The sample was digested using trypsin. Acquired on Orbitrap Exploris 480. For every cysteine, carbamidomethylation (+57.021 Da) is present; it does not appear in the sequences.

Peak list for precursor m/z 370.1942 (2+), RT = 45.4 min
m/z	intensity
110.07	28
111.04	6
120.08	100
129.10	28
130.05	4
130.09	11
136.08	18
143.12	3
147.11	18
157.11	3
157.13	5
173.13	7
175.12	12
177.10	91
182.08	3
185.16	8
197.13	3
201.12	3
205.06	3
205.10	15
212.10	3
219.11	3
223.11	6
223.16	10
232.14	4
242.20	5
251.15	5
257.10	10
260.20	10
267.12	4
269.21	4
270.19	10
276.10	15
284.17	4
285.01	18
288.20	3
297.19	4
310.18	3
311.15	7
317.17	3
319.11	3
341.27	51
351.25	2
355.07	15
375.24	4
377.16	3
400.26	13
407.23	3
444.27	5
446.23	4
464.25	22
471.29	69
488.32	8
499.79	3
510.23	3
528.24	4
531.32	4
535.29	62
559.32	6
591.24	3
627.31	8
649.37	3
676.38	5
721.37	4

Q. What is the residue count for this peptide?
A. It has 7 residues.

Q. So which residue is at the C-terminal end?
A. The residue is lysine (K).

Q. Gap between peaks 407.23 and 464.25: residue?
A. Observed difference: 57.02. Matching residue: glycine (G). Residue mass: 57.02.

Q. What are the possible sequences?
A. GFAGM[+15.9949]IK
Estimated confidence: confident

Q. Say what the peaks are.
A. 120.08 -> imm. F; 129.10 -> y1-H2O; 130.09 -> y1-NH3; 147.11 -> y1; 177.10 -> a2; 205.06 -> internal GM[+15.9949]; 205.10 -> b2; 219.11 -> internal FA; 260.20 -> y2; 276.10 -> internal AGM[+15.9949]; 400.26 -> y4-CH4SO; 407.23 -> y3; 464.25 -> y4; 471.29 -> y5-CH4SO; 535.29 -> y5

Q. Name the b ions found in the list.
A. b2.

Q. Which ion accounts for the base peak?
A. You are looking at imm. F at m/z 120.08, which corresponds to the immonium ion of phenylalanine.

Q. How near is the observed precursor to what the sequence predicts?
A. The theoretical value, m/z 370.1940, yields a relative error of +0.5 ppm.

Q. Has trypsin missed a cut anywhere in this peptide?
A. No, none.